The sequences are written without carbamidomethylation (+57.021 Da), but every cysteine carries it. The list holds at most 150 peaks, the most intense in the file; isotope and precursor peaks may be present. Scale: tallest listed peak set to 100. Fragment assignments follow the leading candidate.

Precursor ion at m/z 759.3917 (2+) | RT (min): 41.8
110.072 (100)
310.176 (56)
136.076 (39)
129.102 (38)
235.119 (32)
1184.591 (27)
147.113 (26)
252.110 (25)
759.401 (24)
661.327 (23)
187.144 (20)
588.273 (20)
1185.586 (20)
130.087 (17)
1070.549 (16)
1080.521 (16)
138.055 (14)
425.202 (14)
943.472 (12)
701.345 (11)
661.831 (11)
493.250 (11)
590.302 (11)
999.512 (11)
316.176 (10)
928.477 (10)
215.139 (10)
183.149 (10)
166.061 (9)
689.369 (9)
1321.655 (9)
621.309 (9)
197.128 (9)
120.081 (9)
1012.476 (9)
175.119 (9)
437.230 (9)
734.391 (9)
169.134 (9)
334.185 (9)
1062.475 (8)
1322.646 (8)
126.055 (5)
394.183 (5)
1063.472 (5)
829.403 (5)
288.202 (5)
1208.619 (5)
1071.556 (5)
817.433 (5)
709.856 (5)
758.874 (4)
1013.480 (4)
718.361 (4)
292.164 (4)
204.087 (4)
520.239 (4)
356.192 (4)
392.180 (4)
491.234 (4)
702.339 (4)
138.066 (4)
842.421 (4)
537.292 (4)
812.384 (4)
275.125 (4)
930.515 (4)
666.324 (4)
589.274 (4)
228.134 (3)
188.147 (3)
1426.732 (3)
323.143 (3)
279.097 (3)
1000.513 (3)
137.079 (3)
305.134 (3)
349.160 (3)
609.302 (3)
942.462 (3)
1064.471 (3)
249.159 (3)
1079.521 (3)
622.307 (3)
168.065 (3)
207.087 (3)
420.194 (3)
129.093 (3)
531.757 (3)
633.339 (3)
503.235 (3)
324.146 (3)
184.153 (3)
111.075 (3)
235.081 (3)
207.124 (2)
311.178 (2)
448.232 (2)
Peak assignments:
110.07 → imm(H)
310.18 → y2
136.08 → imm(Y)
129.10 → y1-H2O
235.12 → PH internal
1184.59 → y10
147.11 → y1
252.11 → HN internal
661.33 → y11++
588.27 → y4
1185.59 → y10 iso1
130.09 → y1-NH3
1070.55 → y9
425.20 → y3
701.35 → y5
661.83 → y11++ iso1
590.30 → b6
999.51 → y8
316.18 → b3-H2O
928.48 → y7
689.37 → b7
1321.66 → y11
197.13 → b2
169.13 → a2
334.19 → b3
394.18 → HNAA internal
829.40 → y6
1208.62 → b11
1071.56 → y9 iso1
817.43 → b8
709.86 → y12++
292.16 → y2-H2O
520.24 → QIYD internal
356.19 → NAAV internal
392.18 → IYD internal
491.23 → PHNAA internal
812.38 → y6-NH3
930.52 → b9
589.27 → y4 iso1
228.13 → VQ internal
323.14 → HNA internal
279.10 → YD internal
1000.51 → y8 iso1
137.08 → imm(Y) iso1
349.16 → PHN internal
111.08 → imm(H) iso1
207.12 → PH-CO internal
311.18 → y2 iso1
448.23 → b4
Call: VPHNAAVQIYDYK
Probability correct: 0.99
Alternatives: none in contention
Calculated monoisotopic mass: 1516.7674 Da | Bond coverage: 12 of 12 | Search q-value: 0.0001 | Precursor neutral mass: 1516.769 Da

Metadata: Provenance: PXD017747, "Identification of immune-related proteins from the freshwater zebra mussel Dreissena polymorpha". Sample species: Dreissena polymorpha. Proteins were subjected to digestion with trypsin. Recorded on Q Exactive HF.